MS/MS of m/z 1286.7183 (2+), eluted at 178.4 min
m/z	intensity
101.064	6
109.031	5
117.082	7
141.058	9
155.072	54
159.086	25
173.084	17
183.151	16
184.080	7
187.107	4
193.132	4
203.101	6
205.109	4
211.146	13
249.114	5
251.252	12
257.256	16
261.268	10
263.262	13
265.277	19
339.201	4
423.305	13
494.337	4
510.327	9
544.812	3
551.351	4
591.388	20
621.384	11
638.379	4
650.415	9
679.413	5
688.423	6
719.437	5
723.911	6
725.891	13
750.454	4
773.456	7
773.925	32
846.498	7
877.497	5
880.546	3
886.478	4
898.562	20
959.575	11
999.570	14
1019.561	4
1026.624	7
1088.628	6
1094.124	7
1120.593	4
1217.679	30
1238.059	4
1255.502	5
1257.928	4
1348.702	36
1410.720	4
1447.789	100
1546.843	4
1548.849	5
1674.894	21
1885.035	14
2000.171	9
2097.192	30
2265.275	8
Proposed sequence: (+304.21)-GGISNILEEMVVQPLLVSVSAL
Estimated confidence: 90%
Lower-ranked matches: -
Formula: C109[13C]7H199N25[15N]2O35S
Theoretical neutral mass: 2571.4518 Da
Error: -11.6 ppm
Share of listed intensity explained: 41%
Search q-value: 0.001
Peptide ends: one end was not made by the enzyme
Residues the ladder does not order: G1-I6, P14-L15, L16-V17, S18-L22
Marked peaks:
101.064	6	none
109.031	5	none
117.082	7	none
141.058	9	none
155.072	54	none
159.086	25	none
173.084	17	none
183.151	16	none
184.080	7	none
187.107	4	none
193.132	4	none
203.101	6	none
205.109	4	none
211.146	13	none
249.114	5	none
251.252	12	none
257.256	16	none
261.268	10	none
263.262	13	none
265.277	19	none
339.201	4	internal QPL
423.305	13	none
494.337	4	none
510.327	9	internal PLLVS
544.812	3	none
551.351	4	none
591.388	20	none
621.384	11	none
638.379	4	none
650.415	9	none
679.413	5	none
688.423	6	y7
719.437	5	none
723.911	6	none
725.891	13	none
750.454	4	none
773.456	7	none
773.925	32	none
846.498	7	b6
877.497	5	none
880.546	3	y9-H2O
886.478	4	none
898.562	20	y9
959.575	11	b7
999.570	14	none
1019.561	4	none
1026.624	7	y10
1088.628	6	b8
1094.124	7	none
1120.593	4	none
1217.679	30	b9
1238.059	4	none
1255.502	5	none
1257.928	4	none
1348.702	36	b10
1410.720	4	none
1447.789	100	b11
1546.843	4	b12
1548.849	5	none
1674.894	21	b13
1885.035	14	b15
2000.171	9	none
2097.192	30	b17
2265.275	8	b19-H2O

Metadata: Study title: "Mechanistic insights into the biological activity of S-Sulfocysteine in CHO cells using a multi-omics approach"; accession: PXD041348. Derived from Cricetulus griseus. Conditions of this sample: run type: fraction series; strain: CHO-K1 GS; material: cells; extract: tryptic peptides, high pH reversed-phase fraction; fraction: fraction 4. The protein sample was treated with trypsin for digestion. Acquired on timsTOF Pro.